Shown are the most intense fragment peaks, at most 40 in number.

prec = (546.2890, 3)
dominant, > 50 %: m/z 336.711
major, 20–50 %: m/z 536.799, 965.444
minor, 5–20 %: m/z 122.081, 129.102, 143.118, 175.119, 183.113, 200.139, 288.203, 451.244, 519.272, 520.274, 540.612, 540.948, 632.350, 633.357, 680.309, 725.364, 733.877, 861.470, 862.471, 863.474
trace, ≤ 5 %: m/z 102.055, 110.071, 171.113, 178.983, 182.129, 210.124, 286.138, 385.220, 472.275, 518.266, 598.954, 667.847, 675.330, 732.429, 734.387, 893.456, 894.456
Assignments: 175.12 -> y(1), 288.20 -> y(2), 336.71 -> y(5) 2+, 472.28 -> y(7) 2+, 536.80 -> y(8) 2+, 451.24 -> y(11) 3+, 733.88 -> y(12) 2+, 171.11 -> b(2), 286.14 -> b(3), 965.44 -> b(9), 675.33 -> b(12) 2+, 385.22 -> y(6)-H2O 2+, 667.85 -> y(11)-NH3 2+, 725.36 -> y(12)-NH3 2+, 143.12 -> a(2), 540.61 -> parent-NH3 3+, 102.06 -> E immonium, 110.07 -> H immonium, 540.95 -> parent-NH3 3+ isotope
Plausible peptides:
1. GLDAAHERDVRELR: 99%
Modified residues: none | Molecular formula: C67H113N25O23 | Calculated monoisotopic mass: 1635.8441 Da | Error: +0.6 ppm | Share of listed intensity explained: 67% | Order not fixed by the main ion series: G1-L2, A4-H6, R8-D9, V10-E12

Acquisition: The sample was prepared from Homo sapiens. The sample: run type: fraction series; material: ureter tissue; clinical group: healthy; extract: whole tissue protein extract, OFFGel isoelectric focusing prefractionation, tryptic digest; method: Q Exactive, 120 min reversed-phase gradient, DDA; fraction: OFFGel fraction 3. Enzyme used for proteolysis: trypsin. Precursors were fragmented using HCD.